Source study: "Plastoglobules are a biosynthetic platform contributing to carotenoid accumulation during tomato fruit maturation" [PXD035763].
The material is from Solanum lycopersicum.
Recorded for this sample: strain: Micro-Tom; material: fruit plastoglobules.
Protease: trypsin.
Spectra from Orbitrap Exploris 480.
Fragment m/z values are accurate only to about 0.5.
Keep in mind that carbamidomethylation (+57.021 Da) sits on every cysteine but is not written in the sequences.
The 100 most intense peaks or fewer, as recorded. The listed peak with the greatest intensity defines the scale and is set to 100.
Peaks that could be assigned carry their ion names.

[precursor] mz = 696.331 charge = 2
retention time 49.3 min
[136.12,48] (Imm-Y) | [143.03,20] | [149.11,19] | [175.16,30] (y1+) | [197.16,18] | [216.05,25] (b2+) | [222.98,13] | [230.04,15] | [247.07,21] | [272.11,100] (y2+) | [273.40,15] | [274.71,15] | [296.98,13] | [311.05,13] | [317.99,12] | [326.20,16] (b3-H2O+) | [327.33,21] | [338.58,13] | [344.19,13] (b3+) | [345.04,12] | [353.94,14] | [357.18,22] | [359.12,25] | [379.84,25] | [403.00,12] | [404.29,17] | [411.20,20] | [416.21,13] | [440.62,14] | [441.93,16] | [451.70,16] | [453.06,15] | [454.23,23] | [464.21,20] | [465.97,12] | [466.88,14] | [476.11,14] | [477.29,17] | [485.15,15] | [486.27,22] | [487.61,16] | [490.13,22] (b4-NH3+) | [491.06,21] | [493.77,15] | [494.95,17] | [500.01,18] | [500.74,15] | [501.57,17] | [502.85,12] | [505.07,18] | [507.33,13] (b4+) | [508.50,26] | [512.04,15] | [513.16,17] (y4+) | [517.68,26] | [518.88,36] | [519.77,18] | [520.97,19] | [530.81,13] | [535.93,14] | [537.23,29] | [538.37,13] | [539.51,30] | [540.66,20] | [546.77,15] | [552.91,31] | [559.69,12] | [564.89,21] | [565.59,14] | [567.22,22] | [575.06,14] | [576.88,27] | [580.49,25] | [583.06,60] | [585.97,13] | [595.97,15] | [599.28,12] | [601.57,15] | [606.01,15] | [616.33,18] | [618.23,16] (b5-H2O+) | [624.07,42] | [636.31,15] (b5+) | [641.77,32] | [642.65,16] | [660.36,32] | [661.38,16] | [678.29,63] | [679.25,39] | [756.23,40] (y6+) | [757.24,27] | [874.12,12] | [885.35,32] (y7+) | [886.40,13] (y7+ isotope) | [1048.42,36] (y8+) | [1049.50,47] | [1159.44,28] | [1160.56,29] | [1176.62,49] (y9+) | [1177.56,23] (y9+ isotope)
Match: SQQYEDQQIPR (confident, 99%)
Modifications: none
Molecular formula: C58H90N18O22
Explained intensity: 23%
Bond coverage: 7 of 10
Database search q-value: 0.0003
Protein's organism: Solanum lycopersicum
Residues whose order the peaks leave open: S1-Q2, D6-Q7, Q8-I9